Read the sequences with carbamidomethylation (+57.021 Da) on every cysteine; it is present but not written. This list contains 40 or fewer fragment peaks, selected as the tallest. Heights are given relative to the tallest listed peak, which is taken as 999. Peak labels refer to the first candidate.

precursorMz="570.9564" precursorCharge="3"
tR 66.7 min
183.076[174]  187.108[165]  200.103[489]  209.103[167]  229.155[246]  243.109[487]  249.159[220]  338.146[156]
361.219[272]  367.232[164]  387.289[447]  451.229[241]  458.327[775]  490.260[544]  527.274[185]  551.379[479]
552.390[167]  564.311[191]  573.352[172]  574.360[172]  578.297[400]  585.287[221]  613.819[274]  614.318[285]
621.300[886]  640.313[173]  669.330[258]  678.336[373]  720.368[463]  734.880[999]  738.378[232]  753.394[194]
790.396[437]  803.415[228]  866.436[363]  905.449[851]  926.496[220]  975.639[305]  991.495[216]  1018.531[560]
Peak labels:
y3: 361.219
y4: 490.260
y5: 621.300
y6: 720.368
y8: 905.449
y9: 1018.531
y10++: 578.297
y11++: 613.819
y12++: 678.336
y13++: 734.880
b2: 243.109
b9: 991.495
y12-H2O++: 669.330
y14-NH3++: 790.396
int SV: 187.108
int AH: 209.103
int EAH: 338.146
int LEAH: 451.229
y11++ 13C: 614.318
Rank 1: [+43.0058]-AQLEAHLGQVMESVR
How sure: confident
Other possibilities: none found
Mods: carbamylation on the N-terminus | Mass error: -2.6 ppm | Explained intensity: 58% | Organism: Homo sapiens | Precursor neutral mass: 1709.847 Da | Order not shown by the fragments: A1-Q2, G8-Q9, S13-R15

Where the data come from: The sample material stems from Homo sapiens. The enzyme used for digestion was trypsin. Fragmented by HCD.